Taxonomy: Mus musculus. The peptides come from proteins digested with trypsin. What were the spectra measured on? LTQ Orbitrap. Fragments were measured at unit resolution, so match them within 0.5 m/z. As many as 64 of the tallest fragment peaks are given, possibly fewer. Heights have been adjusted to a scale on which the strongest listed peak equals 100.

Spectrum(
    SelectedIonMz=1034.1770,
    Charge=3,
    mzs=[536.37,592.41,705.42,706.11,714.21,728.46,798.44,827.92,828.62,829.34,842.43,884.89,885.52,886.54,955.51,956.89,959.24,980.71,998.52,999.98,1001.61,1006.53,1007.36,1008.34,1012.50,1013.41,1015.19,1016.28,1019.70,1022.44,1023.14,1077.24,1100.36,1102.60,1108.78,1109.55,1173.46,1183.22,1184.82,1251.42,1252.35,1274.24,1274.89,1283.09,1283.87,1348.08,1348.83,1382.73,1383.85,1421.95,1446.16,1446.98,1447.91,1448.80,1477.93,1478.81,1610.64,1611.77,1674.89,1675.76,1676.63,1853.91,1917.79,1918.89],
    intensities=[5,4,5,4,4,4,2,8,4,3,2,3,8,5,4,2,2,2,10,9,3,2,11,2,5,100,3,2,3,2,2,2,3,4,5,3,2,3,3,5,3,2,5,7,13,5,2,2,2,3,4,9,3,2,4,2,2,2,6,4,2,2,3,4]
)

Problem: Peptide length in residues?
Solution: It has 27 residues.

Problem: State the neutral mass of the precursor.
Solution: First m/z − 1.00728, then × 3: 3099.509 Da.

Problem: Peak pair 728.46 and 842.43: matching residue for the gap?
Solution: That is a gap of 113.97, so it matches asparagine (N) (residue mass 114.04).

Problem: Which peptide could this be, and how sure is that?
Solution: VREITENLM[Oxidation]ATGDLDQDGKISFDEFIK
ID confidence: 0.99

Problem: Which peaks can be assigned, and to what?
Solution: y4 = 536.37, y6 = 798.44, y8 = 998.52, y10^2 = 592.41, y14^2 = 827.92, y18^2 = 999.98, b6 = 728.46, b7 = 842.43, b9 = 1102.60, b13 = 1446.98, b15 = 1674.89, b23^2 = 1283.09, b26^2 = 1477.93, b23-H2O^2 = 1274.24, b13 13C = 1447.91, b15 13C = 1675.76

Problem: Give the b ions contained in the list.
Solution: b6, b7, b9, b13, b15, b23 and b26.